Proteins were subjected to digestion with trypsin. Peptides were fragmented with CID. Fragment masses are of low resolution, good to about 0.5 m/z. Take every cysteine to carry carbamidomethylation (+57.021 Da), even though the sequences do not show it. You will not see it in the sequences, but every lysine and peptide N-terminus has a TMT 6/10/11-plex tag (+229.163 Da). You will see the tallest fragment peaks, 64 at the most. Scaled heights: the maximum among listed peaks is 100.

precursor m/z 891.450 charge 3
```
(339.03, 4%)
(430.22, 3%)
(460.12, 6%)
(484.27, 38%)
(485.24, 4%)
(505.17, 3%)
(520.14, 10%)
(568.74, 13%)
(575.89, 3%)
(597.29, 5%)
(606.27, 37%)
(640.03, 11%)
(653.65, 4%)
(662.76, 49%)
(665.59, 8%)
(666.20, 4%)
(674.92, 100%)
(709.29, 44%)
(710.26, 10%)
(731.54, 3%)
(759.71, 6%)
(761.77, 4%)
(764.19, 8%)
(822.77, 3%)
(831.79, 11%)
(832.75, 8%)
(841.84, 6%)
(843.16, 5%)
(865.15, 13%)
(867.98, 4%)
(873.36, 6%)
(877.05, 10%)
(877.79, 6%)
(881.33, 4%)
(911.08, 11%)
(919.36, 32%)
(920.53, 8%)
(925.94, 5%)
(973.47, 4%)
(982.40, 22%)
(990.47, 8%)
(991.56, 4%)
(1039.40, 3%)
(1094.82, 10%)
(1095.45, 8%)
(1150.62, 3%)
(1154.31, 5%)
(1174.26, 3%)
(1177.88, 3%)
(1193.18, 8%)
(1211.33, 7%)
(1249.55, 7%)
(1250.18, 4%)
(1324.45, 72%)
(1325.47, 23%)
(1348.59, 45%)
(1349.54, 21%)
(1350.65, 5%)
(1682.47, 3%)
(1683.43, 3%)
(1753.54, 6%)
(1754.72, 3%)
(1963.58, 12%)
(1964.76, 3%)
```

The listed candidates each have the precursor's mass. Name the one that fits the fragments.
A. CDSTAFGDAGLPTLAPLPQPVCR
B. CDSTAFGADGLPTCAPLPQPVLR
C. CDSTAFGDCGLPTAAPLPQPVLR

CDSTAFGADGLPTCAPLPQPVLR, candidate B. Series b and y, matched ions: 14 for A, 23 for B and 13 for C.

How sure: 99%
What each peak is:
y8++: 460.12
y4: 484.27
y4 13C: 485.24
b2: 505.17
b8++: 520.14
y10++: 575.89
b10++: 606.27
b11-H2O++: 653.65
b11++: 662.76
y12++: 674.92
y6: 709.29
y6 13C: 710.26
y13++: 731.54
y14++: 759.71
b13++: 761.77
b5: 764.19
b14++: 841.84
b15++: 877.05
y17++: 881.33
b6: 911.08
y8: 919.36
y8 13C: 920.53
b16++: 925.94
b17++: 982.40
b8: 1039.40
b19++: 1094.82
y10: 1150.62
b9: 1154.31
b21++: 1193.18
b10: 1211.33
b22++: 1249.55
b11: 1324.45
b11 13C: 1325.47
y12: 1348.59
y12 13C: 1349.54
b14: 1682.47
b14 13C: 1683.43
b15: 1753.54
b15 13C: 1754.72
b17: 1963.58
b17 13C: 1964.76